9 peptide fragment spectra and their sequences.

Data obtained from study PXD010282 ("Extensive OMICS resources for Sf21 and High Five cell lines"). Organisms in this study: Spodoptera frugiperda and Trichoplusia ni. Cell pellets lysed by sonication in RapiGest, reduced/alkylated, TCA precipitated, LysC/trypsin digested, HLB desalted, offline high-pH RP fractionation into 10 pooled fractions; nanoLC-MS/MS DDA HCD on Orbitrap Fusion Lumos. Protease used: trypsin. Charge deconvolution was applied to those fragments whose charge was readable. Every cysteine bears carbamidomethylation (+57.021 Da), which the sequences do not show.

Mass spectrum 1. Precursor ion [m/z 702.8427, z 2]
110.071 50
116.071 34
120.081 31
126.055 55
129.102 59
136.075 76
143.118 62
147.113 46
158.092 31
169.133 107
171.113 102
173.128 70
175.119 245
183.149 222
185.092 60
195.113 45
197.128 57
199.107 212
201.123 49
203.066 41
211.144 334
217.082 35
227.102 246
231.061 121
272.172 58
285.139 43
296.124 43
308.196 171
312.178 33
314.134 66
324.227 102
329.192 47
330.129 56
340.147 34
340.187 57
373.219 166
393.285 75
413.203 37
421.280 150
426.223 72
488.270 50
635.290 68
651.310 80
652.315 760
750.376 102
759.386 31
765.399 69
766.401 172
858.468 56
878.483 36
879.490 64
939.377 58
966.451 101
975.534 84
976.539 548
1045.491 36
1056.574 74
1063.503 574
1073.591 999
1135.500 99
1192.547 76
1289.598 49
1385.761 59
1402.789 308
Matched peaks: 175.119 y1+ +R | 272.172 y2+ +P | 373.219 y3+ +T | 651.310 y5+ +YD | 750.376 y6+ +V | 966.451 y8+ +SE | 1063.503 y9+ +P | 1192.547 y10+ +E | 1289.598 y11+ +P | 211.144 b2+ +IP | 340.187 b3+ +E | 158.092 y1-NH3+ | 1045.491 y9-H2O+ | 183.149 a2+ | 296.124 internal-EPS-H2O | 314.134 internal-EPS | 413.203 internal-PSEV | 136.075 imm. Y | 652.315 y5+ M+1
Best candidate: IPEPSEVYDTPR isolated at M+2
Confidence in the match: highly likely
Other possibilities: none found

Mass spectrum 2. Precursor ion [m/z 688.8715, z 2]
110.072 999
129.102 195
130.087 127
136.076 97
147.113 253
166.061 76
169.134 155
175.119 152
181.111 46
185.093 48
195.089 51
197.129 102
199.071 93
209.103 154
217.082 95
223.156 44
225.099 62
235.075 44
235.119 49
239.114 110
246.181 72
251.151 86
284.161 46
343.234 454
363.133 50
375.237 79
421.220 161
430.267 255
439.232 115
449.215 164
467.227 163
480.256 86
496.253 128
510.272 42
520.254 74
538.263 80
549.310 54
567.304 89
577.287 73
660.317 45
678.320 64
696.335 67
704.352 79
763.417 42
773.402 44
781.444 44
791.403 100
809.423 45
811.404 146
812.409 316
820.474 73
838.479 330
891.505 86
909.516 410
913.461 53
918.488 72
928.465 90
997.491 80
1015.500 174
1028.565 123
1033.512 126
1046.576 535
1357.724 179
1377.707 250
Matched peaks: 147.113 y1+ +K | 246.181 y2+ +V | 343.234 y3+ +P | 430.267 y4+ +S | 838.479 y8+ | 909.516 y9+ +A | 1046.576 y10+ +H | 217.082 b2+ +ES | 467.227 b4+ +IH | 538.263 b5+ +A | 696.335 b7+ +GT | 809.423 b8+ +I | 1033.512 b10+ +HS | 129.102 y1-H2O+ | 130.087 y1-NH3+ | 549.310 y5-H2O+ | 820.474 y8-H2O+ | 891.505 y9-H2O+ | 1028.565 y10-H2O+ | 199.071 b2-H2O+ | 449.215 b4-H2O+ | 520.254 b5-H2O+ | 678.320 b7-H2O+ | 791.403 b8-H2O+ | 928.465 b9-H2O+ | 1015.500 b10-H2O+ | 439.232 a4+ | 510.272 a5+ | 169.134 internal-PV-CO | 185.093 internal-SP | 197.129 internal-PV | 209.103 internal-HA | 223.156 internal-IH-CO | 225.099 internal-HS | 251.151 internal-IH | 284.161 internal-SPV | 421.220 internal-HSPV | 110.072 imm. H
Best candidate: ESIHAGTIHSPVK isolated at M+1
Confidence in the match: almost certain
Other possibilities: none found

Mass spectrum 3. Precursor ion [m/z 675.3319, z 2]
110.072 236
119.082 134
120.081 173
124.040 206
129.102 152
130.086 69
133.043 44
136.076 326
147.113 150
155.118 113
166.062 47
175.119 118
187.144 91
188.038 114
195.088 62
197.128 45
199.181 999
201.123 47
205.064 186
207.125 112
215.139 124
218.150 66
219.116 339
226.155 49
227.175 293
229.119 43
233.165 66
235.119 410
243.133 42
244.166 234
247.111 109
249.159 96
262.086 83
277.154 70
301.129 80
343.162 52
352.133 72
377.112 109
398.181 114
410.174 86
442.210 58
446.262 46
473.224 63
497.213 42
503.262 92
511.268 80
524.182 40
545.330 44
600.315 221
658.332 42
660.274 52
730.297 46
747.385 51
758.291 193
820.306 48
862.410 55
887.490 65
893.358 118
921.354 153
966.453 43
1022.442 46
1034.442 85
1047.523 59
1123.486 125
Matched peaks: 503.262 y4+ | 600.315 y5+ +P | 747.385 y6+ +F | 862.410 y7+ +D | 1022.442 y8+ +C | 1123.486 y9+ +T | 227.175 b2+ +II | 966.453 b8-H2O+ | 199.181 a2+ | 377.112 internal-TCD | 398.181 internal-PHY | 497.213 internal-DFPH | 511.268 internal-PHYL | 524.182 internal-TCDF | 110.072 imm. H | 120.081 imm. F | 133.043 imm. C(cam) | 136.076 imm. Y
Best candidate: IITCDFPHYLA
Confidence in the match: highly likely
Other possibilities: none found

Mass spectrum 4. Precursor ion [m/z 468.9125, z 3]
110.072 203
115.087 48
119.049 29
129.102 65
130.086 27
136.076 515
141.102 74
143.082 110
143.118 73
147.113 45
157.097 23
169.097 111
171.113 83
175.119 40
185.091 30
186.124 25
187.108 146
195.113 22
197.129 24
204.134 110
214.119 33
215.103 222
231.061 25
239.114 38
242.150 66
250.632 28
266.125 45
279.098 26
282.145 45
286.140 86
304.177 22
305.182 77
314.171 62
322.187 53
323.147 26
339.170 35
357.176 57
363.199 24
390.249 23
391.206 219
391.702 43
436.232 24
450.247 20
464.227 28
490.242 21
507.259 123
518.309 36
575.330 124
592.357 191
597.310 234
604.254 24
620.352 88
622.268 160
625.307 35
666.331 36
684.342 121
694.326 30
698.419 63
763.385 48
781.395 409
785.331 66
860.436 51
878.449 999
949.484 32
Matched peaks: 175.119 y1+ +R | 363.199 y3+ +TS | 250.632 y4++ +H | 597.310 y5+ +P | 684.342 y6+ +S | 781.395 y7+ +P | 878.449 y8+ +P | 949.484 y9+ +A | 215.103 b2+ +VD | 314.171 b3+ +V | 666.331 y6-H2O+ | 763.385 y7-H2O+ | 860.436 y8-H2O+ | 187.108 a2+ | 115.087 internal-AA-CO | 141.102 internal-AP-CO | 143.082 internal-AA | 143.118 internal-VA-CO | 157.097 internal-PS-CO | 169.097 internal-AP | 171.113 internal-VA | 185.091 internal-PS | 195.113 internal-PP | 214.119 internal-AAA | 239.114 internal-HT | 242.150 internal-VAA | 282.145 internal-PPS | 286.140 internal-DVA | 357.176 internal-DVAA | 110.072 imm. H
Best candidate: VDVAAAPPSPHTSR
Confidence in the match: almost certain
Other possibilities: none found

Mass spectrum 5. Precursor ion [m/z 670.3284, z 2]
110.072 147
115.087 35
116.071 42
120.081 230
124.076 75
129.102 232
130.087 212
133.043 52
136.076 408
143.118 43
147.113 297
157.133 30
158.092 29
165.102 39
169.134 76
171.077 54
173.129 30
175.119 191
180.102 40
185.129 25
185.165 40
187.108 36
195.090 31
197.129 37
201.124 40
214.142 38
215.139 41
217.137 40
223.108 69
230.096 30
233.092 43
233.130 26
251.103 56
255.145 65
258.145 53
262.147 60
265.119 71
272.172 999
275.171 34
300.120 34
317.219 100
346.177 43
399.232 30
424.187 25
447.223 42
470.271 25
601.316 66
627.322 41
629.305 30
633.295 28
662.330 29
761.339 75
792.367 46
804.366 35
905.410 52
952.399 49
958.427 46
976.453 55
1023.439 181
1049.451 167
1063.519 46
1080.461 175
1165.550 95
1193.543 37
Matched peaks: 147.113 y1+ +K | 317.219 y3+ +GI | 399.232 b3+ +RLE | 470.271 b4+ +A | 601.316 b5+ +M | 761.339 b6+ +C | 1023.439 b8+ +FD | 1080.461 b9+ +G | 1193.543 b10+ +I | 129.102 y1-H2O+ | 130.087 y1-NH3+ | 1165.550 a10+ | 120.081 imm. F | 133.043 imm. C(cam)
Best candidate: RLEAMCFDGIK
Confidence in the match: almost certain
Other possibilities: none found

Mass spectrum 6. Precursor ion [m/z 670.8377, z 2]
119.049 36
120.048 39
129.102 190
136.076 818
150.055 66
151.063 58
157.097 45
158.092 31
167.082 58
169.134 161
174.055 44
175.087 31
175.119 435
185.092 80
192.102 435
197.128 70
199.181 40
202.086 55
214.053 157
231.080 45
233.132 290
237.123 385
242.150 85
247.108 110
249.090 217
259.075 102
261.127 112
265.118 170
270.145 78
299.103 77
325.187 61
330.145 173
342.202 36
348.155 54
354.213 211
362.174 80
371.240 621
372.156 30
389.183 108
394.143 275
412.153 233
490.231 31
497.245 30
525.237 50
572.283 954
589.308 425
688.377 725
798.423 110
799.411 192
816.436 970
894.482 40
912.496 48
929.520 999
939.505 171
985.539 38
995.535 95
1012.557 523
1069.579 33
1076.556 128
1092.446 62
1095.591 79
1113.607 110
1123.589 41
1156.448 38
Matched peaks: 175.119 y1+ +R | 371.240 y3+ +PV | 589.308 y4+ +W(+31.99) | 688.377 y5+ +V | 816.436 y6+ +Q | 929.520 y7+ +L | 1076.556 y8+ +M(+15.99) | 265.118 b2+ +YT | 412.153 b3+ +M(+15.99) | 525.237 b4+ +L | 158.092 y1-NH3+ | 354.213 y3-NH3+ | 572.283 y4-NH3+ | 799.411 y6-NH3+ | 912.496 y7-NH3+ | 1012.557 y8-CH4SO+ | 1113.607 y9-CH4SO+ | 247.108 b2-H2O+ | 348.155 b3-CH4SO+ | 394.143 b3-H2O+ | 237.123 a2+ | 497.245 a4+ | 169.134 internal-PV-CO | 197.128 internal-PV | 231.080 internal-TM(+15.99)-H2O | 233.132 internal-M(+15.99)L-CO | 242.150 internal-LQ | 249.090 internal-TM(+15.99) | 261.127 internal-M(+15.99)L | 362.174 internal-TM(+15.99)L | 389.183 internal-M(+15.99)LQ | 490.231 internal-TM(+15.99)LQ | 136.076 imm. Y
Best candidate: YTM(+15.99)LQVW(+31.99)PVR
Confidence in the match: highly likely
Other possibilities: none found

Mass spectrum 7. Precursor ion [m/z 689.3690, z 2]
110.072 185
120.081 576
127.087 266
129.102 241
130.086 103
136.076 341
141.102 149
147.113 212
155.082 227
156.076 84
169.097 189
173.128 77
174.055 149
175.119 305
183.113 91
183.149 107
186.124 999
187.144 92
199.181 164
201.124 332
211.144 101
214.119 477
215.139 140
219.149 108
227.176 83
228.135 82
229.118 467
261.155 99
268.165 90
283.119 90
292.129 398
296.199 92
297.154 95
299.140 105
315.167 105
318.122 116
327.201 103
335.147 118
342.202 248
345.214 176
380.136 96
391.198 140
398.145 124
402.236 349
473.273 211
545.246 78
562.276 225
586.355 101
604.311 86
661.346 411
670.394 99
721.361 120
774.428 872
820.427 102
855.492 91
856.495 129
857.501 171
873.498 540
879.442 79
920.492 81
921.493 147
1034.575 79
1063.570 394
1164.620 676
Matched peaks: 175.119 y1+ +R | 335.147 y2+ +C | 562.276 y4+ +NL | 661.346 y5+ +V | 774.428 y6+ +I | 873.498 y7+ +V | 1063.570 y8+ +W(+3.99) | 1164.620 y9+ +T | 214.119 b2+ +NV | 315.167 b3+ +T | 604.311 b5+ +W(+3.99)V | 318.122 y2-NH3+ | 545.246 y4-NH3+ | 297.154 b3-H2O+ | 186.124 a2+ | 173.128 internal-VT-CO | 183.113 internal-VT-H2O | 201.124 internal-VT | 228.135 internal-NL | 292.129 internal-TW(+3.99) | 327.201 internal-IVN | 391.198 internal-VTW(+3.99)
Best candidate: NVTW(+3.99)VIVNLCR
Confidence in the match: highly likely
Other possibilities: none found

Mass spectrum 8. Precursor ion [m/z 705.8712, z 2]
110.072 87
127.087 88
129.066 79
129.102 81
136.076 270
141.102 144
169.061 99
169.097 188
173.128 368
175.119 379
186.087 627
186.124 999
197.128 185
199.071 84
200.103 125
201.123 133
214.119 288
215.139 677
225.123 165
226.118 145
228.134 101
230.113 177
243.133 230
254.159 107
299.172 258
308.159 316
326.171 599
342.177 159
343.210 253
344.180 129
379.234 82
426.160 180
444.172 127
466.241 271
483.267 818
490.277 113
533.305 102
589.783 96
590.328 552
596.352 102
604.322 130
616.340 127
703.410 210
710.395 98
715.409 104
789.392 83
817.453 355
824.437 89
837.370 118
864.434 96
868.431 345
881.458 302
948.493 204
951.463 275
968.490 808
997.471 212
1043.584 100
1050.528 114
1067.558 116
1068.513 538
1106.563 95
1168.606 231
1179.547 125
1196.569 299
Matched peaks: 230.113 y2+ +PN | 483.267 y4+ +PR | 596.352 y5+ +I | 710.395 y6+ +N | 824.437 y7+ +N | 881.458 y8+ +G | 968.490 y9+ +S | 1067.558 y10+ +V | 1168.606 y11+ +T | 243.133 b2+ +EI | 344.180 b3+ +T | 466.241 y4-NH3+ | 864.434 y8-NH3+ | 951.463 y9-NH3+ | 1050.528 y10-NH3+ | 225.123 b2-H2O+ | 326.171 b3-H2O+ | 215.139 a2+ | 342.177 internal-NNI
Best candidate: EITVSGNNIPRPN
Confidence in the match: almost certain
Other possibilities: none found

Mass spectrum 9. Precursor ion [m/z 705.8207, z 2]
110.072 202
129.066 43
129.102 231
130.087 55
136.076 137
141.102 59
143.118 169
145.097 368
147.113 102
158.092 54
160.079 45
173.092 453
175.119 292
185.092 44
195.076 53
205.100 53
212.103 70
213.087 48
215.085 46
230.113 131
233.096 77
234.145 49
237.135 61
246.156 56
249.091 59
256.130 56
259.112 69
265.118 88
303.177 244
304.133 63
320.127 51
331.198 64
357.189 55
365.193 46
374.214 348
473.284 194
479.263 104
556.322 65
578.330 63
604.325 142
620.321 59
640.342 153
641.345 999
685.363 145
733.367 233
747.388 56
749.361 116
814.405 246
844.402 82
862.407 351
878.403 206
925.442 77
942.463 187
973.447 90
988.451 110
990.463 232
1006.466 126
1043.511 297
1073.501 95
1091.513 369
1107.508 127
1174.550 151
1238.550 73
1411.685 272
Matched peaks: 175.119 y1+ +R | 246.156 y2+ +A | 303.177 y3+ +G | 374.214 y4+ +A | 473.284 y5+ +V | 604.325 y6+ +M | 733.367 y7+ +E | 862.407 y8+ +E | 990.463 y9+ +Q | 1091.513 y10+ +T | 1238.550 y11+ +M(+15.99) | 173.092 b2+ +TA | 320.127 b3+ +M(+15.99) | 158.092 y1-NH3+ | 357.189 y4-NH3+ | 844.402 y8-H2O+ | 973.447 y9-NH3+ | 1073.501 y10-H2O+ | 1174.550 y11-CH4SO+ | 256.130 b3-CH4SO+ | 145.097 a2+
Best candidate: TAM(+15.99)TQEEMVAGAR
Confidence in the match: almost certain
Other possibilities: none found